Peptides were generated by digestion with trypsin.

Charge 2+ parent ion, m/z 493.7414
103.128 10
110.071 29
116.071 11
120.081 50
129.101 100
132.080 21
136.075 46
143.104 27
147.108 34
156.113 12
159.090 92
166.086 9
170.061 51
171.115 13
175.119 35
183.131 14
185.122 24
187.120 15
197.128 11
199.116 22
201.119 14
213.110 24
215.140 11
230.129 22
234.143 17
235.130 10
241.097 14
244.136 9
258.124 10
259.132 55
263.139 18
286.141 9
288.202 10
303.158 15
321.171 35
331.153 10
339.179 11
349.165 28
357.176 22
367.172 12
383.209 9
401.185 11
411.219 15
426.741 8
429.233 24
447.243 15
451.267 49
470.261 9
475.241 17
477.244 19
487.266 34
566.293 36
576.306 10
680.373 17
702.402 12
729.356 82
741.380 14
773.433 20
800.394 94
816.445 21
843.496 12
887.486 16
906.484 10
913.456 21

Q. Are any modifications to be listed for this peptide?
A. None to report.

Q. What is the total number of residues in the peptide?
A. Length: 7 residues.

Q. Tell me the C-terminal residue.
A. Arginine, i.e. R.

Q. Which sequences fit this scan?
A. WAYDYLR (prob. 0.99)

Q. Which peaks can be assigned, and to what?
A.
m/z 800.39: y6
m/z 159.09: W immonium
m/z 729.36: y5
m/z 451.27: y3
m/z 136.08: Y immonium
m/z 566.29: y4
m/z 175.12: y1
m/z 230.13: a2
m/z 288.20: y2
m/z 258.12: b2

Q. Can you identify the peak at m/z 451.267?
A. Peak at m/z 451.267, assigned y3: the last 3 residues (YLR), charge 1+.